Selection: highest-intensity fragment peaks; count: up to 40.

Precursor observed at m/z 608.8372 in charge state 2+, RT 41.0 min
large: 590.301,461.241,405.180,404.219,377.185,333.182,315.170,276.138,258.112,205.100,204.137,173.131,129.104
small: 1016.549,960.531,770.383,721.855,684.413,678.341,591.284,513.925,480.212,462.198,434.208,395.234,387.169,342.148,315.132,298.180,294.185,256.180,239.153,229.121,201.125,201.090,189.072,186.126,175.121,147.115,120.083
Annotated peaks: none
Ranked matches: no peptide assigned
Measured neutral mass: 1215.660 Da

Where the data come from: Recorded for this sample: material: bacterial cells; medium: meat simulation medium; time: exponential growth phase. Digestion enzyme: trypsin. Spectra were acquired by HCD fragmentation; the instrument was Q Exactive HF-X.